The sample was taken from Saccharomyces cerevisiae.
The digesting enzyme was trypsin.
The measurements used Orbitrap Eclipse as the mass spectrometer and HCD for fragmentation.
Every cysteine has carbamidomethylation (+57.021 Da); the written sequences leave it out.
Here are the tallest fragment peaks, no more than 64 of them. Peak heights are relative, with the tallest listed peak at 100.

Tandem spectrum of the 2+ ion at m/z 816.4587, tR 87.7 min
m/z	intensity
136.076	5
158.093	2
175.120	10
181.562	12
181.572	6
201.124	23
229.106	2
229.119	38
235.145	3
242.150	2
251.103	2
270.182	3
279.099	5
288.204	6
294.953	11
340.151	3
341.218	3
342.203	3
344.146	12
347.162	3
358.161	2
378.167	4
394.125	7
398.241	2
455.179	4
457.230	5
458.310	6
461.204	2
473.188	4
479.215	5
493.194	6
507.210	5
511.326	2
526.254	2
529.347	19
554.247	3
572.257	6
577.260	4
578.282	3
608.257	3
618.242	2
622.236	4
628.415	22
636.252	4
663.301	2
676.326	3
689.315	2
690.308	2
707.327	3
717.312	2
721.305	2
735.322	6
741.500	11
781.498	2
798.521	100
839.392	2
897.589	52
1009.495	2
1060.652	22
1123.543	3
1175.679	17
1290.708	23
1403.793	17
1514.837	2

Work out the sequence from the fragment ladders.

The precursor's neutral mass is 1630.903 Da, given m/z 816.4587 and charge 2+.

From a start of water plus a proton (19.018), the y ions read from the C-terminal end:
y1 175.120: +156.102 = R
y2 288.204: +113.084 = L/I
y 458.310: +170.106 = a gap, perhaps A + V, or G + L/I
y 529.347: +71.037 = A
y 628.415: +99.068 = V
y 741.500: +113.085 = L/I
y 798.521: +57.021 = G
y 897.589: +99.068 = V
y 1060.652: +163.063 = Y
y 1175.679: +115.027 = D
y 1290.708: +115.029 = D
y 1403.793: +113.085 = L/I
Delta (MH+ - last y): 228.12 = a gap, perhaps D + L/I, or E + V

b fragments, read from the N-terminus, starting with one proton (1.007):
b2 229.119: +228.112 = a gap, perhaps D + L/I, or E + V, or M + P
b3 342.203: +113.084 = L/I
b4 457.230: +115.027 = D
b5 572.257: +115.027 = D
b6 735.322: +163.065 = Y

Together the steps give <228.112>LDDYVGLVA<170.106>LR, with each open stretch written as its mass. L = Leu or Ile.

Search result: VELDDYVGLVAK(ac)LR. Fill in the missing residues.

VE accounts for the 228.112 gap (calc. 228.111).
K(ac) accounts for the 170.106 gap (calc. 170.106).
The peptide's calculated mass is 1630.893 Da.

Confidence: 99%
Fragment annotation: 136.076 (imm(Y)), 158.093 (y1-NH3), 175.120 (y1), 201.124 (a2), 229.119 (b2), 242.150 (int. AK(ac)), 251.103 (int. DY-CO), 270.182 (int. VGL), 279.099 (int. DY), 288.204 (y2), 340.151 (int. ELD-H2O), 341.218 (int. VAK(ac)), 342.203 (b3), 344.146 (int. LDD), 358.161 (int. ELD), 378.167 (int. DYV), 394.125 (int. DDY), 457.230 (b4), 458.310 (y3), 473.188 (int. ELDD), 493.194 (int. DDYV), 507.210 (int. LDDY), 529.347 (y4), 554.247 (b5-H2O), 572.257 (b5), 628.415 (y5), 707.327 (a6), 717.312 (b6-H2O), 735.322 (b6), 741.500 (y6), 781.498 (y7-NH3), 798.521 (y7), 897.589 (y8), 1060.652 (y9), 1175.679 (y10), 1290.708 (y11), 1403.793 (y12), 1514.837 (y13-H2O)